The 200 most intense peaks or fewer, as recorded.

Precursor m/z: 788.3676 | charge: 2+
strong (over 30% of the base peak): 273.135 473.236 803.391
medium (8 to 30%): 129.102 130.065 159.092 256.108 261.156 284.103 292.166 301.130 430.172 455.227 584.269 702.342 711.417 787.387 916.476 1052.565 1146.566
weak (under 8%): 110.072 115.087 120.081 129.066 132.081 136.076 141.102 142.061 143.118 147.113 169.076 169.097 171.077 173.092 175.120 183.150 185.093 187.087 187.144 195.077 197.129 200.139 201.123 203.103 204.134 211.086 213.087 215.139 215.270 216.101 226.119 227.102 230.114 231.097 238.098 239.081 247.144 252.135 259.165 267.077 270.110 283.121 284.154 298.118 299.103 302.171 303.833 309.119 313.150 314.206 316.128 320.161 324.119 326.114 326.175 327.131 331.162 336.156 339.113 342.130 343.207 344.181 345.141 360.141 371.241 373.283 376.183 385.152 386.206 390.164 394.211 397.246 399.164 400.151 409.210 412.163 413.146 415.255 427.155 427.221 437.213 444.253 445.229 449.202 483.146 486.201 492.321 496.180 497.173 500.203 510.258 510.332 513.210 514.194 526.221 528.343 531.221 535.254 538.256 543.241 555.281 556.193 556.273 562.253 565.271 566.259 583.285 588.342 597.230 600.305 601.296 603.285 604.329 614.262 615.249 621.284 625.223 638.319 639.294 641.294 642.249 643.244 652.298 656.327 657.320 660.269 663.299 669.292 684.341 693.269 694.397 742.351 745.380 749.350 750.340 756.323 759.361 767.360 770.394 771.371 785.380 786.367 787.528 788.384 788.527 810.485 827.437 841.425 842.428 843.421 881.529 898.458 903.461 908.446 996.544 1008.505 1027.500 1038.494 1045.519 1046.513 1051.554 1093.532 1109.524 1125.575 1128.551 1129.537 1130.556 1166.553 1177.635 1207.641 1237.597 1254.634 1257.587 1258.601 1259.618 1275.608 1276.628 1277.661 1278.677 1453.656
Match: NWETEITTQPDGGK (confident, 99%)
Theoretical neutral mass: 1574.7213 Da; Intensity explained: 60%; Backbone bonds with an ion: 12 of 13; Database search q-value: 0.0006; Protein match: Tetranectin (Clec3b, P43025); Species: Mus musculus
Marked peaks: 473.236 is y5 | 273.135 is a2 | 803.391 is y8 | 301.130 is b2 | 261.156 is y3 | 284.103 is b2-NH3 | 1146.566 is y11 | 916.476 is y9 | 430.172 is b3 | 584.269 is y6-NH3 | 159.092 is imm(W) | 702.342 is y7 | 129.102 is y1-H2O | 455.227 is y5-H2O | 1275.608 is y12 | 583.285 is y6-H2O | 1045.519 is y10 | 213.087 is PD internal | 283.121 is b2-H2O | 376.183 is y4 | 231.097 is ET internal | 147.113 is y1 | 413.146 is b3-NH3 | 327.131 is PDGG internal | 215.139 is IT internal | 514.194 is b4-NH3 | 642.249 is b5-H2O | 1257.587 is y12-H2O | 226.119 is QP internal | 513.210 is b4-H2O | 342.130 is ETE-H2O internal | 185.093 is PD-CO internal | 785.380 is y8-H2O | 316.128 is WE internal | 270.110 is PDG internal | 204.134 is y2 | 601.296 is y6 | 197.129 is IT-H2O internal | 230.114 is TQ internal | 1027.500 is y10-H2O | 531.221 is b4 | 203.103 is TT internal | 1258.601 is y12-H2O 13C | 313.150 is TTQ-H2O internal | 344.181 is TEI internal | 360.141 is ETE internal | 660.269 is b5 | 445.229 is TEIT internal | 412.163 is b3-H2O | 786.367 is y8-NH3 | 756.323 is b6-NH3 | 331.162 is TTQ internal | 565.271 is y11-NH3(2+) | 187.144 is IT-CO internal | 898.458 is y9-H2O | 298.118 is WE-H2O internal | 1128.551 is y11-H2O | 1129.537 is y11-NH3

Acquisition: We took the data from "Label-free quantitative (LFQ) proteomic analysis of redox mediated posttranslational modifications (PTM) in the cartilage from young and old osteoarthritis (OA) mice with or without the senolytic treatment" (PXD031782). The sample originates from Mus musculus. Recorded for this sample: strain: C57BL/6; material: knee joint cartilage; health: osteoarthritis (anterior cruciate ligament transection). Proteolytic enzyme: trypsin. Spectrometer: Q Exactive HF.